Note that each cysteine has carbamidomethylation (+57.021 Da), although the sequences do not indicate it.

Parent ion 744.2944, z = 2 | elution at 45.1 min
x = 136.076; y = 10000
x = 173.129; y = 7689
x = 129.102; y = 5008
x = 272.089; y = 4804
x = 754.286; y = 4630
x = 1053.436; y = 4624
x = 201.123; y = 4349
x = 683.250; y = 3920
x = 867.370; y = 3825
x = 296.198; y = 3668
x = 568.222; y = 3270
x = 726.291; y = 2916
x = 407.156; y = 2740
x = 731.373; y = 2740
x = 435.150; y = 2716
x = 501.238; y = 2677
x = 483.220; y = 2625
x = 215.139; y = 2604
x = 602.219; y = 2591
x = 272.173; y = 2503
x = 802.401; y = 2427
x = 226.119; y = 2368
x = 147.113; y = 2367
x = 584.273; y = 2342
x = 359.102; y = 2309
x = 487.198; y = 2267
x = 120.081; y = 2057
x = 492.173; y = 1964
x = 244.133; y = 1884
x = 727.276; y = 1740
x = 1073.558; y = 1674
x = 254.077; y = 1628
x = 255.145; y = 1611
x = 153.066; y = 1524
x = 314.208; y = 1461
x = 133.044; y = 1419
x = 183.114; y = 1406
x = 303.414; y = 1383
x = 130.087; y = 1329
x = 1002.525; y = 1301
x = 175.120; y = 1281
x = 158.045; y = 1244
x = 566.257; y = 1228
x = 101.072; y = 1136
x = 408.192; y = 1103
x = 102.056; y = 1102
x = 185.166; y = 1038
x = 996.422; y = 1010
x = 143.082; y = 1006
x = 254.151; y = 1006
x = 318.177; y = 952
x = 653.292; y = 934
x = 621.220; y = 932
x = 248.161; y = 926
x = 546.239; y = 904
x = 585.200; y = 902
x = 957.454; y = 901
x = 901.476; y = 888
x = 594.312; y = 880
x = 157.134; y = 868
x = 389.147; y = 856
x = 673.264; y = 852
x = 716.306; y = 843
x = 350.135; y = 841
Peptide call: [+27.9949]-ENYGELADCCTK, 90%
Molecular formula: C59H90N16O25S2 | Theoretical neutral mass: 1486.5704 Da | Precursor mass error: +2.6 ppm | Matched intensity: 44% | Cleavages seen: 11 of 11 | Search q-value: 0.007
Peak identities: 102.056 imm(E) | 129.102 y1-H2O | 130.087 y1-NH3 | 133.044 imm(C(cam)) | 136.076 imm(Y) | 147.113 y1 | 158.045 b1 | 248.161 y2 | 254.077 b2-H2O | 272.089 b2 | 350.135 int(YGE) | 407.156 a3 | 408.192 y3 | 435.150 b3 | 492.173 b4 | 568.222 y4 | 621.220 b5 | 683.250 y5 | 754.286 y6 | 867.370 y7 | 996.422 y8 | 1053.436 y9

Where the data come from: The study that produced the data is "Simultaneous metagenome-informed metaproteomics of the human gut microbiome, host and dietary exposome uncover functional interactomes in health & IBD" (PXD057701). Species listed for the study: Homo sapiens and Mus musculus. The protease here was trypsin. The peptide ions were fragmented by HCD.